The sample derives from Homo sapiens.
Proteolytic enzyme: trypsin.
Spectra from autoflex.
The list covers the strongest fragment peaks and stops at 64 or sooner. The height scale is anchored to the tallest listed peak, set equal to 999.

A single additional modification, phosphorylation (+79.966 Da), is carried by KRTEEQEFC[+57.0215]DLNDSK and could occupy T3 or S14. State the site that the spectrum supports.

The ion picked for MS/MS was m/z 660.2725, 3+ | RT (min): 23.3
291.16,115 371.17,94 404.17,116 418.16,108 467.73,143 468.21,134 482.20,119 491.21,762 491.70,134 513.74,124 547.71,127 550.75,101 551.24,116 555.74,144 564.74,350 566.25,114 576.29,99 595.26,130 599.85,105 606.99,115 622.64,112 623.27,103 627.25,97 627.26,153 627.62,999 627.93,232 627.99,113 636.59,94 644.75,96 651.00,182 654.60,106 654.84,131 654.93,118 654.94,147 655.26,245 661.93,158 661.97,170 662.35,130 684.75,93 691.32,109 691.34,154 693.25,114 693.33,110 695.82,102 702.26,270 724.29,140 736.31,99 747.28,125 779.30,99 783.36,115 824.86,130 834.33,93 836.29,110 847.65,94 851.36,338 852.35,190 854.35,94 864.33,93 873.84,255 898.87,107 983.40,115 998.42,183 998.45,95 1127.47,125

The modified residue is T3: KRT[+79.9663]EEQEFC[+57.0215]DLNDSK. T3 accounts for b7++ at 491.21, b8++ at 564.74 and y7 at 851.36, which S14 cannot do.

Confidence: 0.99
Annotated peaks: {"627.62": "precursor-H3PO4+++", "491.21": "b7++", "564.74": "b8++", "851.36": "y7", "702.26": "b10++", "852.35": "b6", "998.42": "y8", "654.94": "precursor-NH3+++ iso1", "555.74": "b8-H2O++", "724.29": "b5", "595.26": "b4", "1127.47": "y9", "482.20": "b7-H2O++", "693.25": "b10-H2O++", "691.32": "y6", "654.60": "precursor-NH3+++", "576.29": "y5", "644.75": "b9++", "834.33": "y7-NH3", "864.33": "b13-H2O++"}